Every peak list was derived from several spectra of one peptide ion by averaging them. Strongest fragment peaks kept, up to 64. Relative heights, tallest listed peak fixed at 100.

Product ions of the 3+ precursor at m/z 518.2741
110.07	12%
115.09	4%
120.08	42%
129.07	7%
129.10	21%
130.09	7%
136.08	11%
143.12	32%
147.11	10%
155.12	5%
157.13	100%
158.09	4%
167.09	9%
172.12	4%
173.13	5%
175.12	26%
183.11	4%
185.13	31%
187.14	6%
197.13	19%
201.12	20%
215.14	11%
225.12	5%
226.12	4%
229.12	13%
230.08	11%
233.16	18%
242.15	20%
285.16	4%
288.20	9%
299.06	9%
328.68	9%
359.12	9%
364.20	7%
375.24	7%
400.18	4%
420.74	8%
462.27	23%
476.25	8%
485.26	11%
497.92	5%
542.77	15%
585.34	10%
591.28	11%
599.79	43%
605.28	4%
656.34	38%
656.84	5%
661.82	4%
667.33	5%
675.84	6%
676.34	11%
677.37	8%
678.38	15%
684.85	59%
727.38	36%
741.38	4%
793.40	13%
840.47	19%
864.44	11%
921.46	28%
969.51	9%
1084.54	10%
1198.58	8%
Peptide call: ALGLNDELAH[Carbamidomethyl]SSIR
How sure: very strong
Lower-ranked matches: none
Explained intensity: 63%
From protein: Cysteine desulfurase IscS (iscS, P0A6B7)
Protein's organism: Escherichia coli
Fragment matches: 157.13 a(2)+, 684.85 y(12)++, 599.79 y(10)++, 656.34 y(5)+, 727.38 y(6)+, 185.13 b(2)+, 175.12 y(1)+, 462.27 y(4)+, 201.12 internal SI, 242.15 b(3)+, 840.47 y(7)+, 542.77 y(9)++, 110.07 imm. H, 485.26 y(8)++, 230.08 internal ND, 591.28 y(10)-NH3++, 676.34 y(12)-NH3++, 1084.54 y(9)+, 969.51 y(8)+, 288.20 y(2)+, 359.12 internal NDE, 328.68 y(5)++, 420.74 y(7)++, 476.25 y(8)-H2O++, 1198.58 y(10)+, 375.24 y(3)+, 364.20 y(6)++, 675.84 y(12)-H2O++, 173.13 internal SI-CO, 400.18 internal GLND, 183.11 internal SI-H2O, 285.16 internal GLN, 158.09 y(1)-NH3+

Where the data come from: Taxonomy: Escherichia coli. Fragmentation by HCD.